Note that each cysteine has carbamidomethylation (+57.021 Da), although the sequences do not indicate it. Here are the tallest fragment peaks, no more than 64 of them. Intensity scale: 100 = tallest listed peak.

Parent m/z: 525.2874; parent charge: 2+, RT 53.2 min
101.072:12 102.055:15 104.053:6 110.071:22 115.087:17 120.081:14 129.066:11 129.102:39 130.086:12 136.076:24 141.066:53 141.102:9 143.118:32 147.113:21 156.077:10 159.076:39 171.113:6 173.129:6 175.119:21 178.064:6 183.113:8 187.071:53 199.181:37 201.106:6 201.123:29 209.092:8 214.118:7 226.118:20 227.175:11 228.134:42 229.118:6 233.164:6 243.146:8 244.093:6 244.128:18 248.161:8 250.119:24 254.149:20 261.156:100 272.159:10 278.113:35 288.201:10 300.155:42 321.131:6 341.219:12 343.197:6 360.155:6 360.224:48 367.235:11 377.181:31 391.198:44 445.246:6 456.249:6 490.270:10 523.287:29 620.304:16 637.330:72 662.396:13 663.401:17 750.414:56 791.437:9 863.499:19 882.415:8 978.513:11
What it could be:
  ADIINYVNK: 0.99
Mods: none; Molecular formula: C47H76N12O15; Calculated monoisotopic mass: 1048.5553 Da; Error: +4.7 ppm; Intensity explained: 67%; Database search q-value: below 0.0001; Taxon: Chlamydomonas reinhardtii
What each peak is: y1-H2O (129.102); y1-NH3 (130.086); imm Y (136.076); y1 (147.113); a2 (159.076); b2 (187.071); II-CO internal (199.181); DI-CO internal (201.123); VN internal (214.118); II internal (227.175); IN internal (228.134); DI internal (229.118); y2-H2O (243.146); y2-NH3 (244.128); NY-CO internal (250.119); y2 (261.156); a3 (272.159); NY internal (278.113); b3 (300.155); IIN internal (341.219); y3-NH3 (343.197); y3 (360.224); NYV internal (377.181); INY internal (391.198); y4 (523.287); y5-NH3 (620.304); y5 (637.330); y6 (750.414); y7 (863.499)

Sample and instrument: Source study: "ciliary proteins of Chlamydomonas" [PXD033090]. The biological material was derived from Chlamydomonas reinhardtii. Conditions of this sample: strain: 21gr (CC-1690, mt+); genotype: wild type; material: cilia. The peptides result from digestion with trypsin. The measurements used Q Exactive HF as the mass spectrometer and HCD for fragmentation.